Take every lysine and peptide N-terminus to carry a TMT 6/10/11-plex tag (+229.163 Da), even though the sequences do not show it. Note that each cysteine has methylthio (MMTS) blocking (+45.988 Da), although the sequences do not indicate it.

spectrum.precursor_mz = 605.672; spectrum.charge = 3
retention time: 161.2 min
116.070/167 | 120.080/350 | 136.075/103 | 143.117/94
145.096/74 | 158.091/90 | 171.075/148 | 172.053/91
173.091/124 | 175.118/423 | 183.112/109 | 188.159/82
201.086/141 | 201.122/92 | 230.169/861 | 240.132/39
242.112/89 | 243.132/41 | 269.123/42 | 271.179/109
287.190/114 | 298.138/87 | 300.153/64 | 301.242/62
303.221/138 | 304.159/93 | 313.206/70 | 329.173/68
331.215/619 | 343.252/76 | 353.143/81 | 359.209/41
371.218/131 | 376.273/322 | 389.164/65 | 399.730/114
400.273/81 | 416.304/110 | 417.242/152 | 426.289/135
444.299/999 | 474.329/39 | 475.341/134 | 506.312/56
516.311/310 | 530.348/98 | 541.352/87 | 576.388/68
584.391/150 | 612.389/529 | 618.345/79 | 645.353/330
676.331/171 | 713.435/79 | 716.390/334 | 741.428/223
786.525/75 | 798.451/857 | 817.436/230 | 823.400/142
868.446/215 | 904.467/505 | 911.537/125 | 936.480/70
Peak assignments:
y1 +R	175.118
y2 +E	304.159
y3 +L	417.242
y4 +V	516.311
y5 +E	645.353
y6 +A	716.390
y7 +T	817.436
y8 +S	904.467
b1 +T	331.215
b2 +L	444.299
b3 +P	541.352
b4 +A	612.389
b5 +Q(+0.98)	741.428
b6 +G	798.451
b7 +L	911.537
y1-NH3	158.091
b2-H2O	426.289
a1	303.221
a2	416.304
a4	584.391
a5	713.435
int(TA-CO)	145.096
int(TA)	173.091
int(LS-H2O)	183.112
int(AQ(+0.98))	201.086
int(LS)	201.122
int(LE)	243.132
int(PAQ(+0.98))	298.138
int(Q(+0.98)GL)	300.153
int(STAE)	389.164
intact tag	230.169
Possible peptides:
  TLPAQ(+0.98)GLSTAEVLER, probability 99%
Mods: deamidation on Q5
Bond coverage: 14 of 14
Protein: Sphingosine-1-phosphate lyase 1 (Sgpl1, Q8CHN6)
Residues: 115-129
Order not shown by the fragments: none

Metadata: Organisms in this study: Mus musculus and Rattus norvegicus. Proteins were proteolysed with trypsin. Analysis was carried out on Q Exactive HF.